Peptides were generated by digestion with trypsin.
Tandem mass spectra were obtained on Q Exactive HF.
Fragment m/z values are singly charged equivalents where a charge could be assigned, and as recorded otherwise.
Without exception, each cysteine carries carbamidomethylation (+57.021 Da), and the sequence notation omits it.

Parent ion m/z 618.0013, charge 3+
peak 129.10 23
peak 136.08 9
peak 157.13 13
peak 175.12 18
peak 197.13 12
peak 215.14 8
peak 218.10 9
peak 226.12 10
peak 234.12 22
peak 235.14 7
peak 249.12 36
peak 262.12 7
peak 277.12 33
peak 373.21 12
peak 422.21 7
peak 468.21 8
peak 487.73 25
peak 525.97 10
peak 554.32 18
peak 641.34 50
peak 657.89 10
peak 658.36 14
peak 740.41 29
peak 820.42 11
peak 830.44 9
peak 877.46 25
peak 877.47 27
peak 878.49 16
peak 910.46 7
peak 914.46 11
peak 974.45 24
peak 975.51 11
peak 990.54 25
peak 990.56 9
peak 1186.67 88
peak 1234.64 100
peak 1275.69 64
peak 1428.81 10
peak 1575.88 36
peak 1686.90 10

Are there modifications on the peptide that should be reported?
Negative.

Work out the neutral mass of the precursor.
In daltons, 1850.982, from (m/z − 1.00728) × 3.

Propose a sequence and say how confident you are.
FEFNKPVIHVSHLER 0.99

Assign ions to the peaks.
1186.67 y10
641.34 y5
1575.88 y13
249.12 a2
277.12 b2
740.41 y6
877.46 y7
990.54 y8
234.12 int FN-CO
175.12 y1
197.13 int PV
1686.90 y14-H2O
657.89 y11++
525.97 y13+++
1428.81 y12
830.44 b14-H2O++
262.12 int FN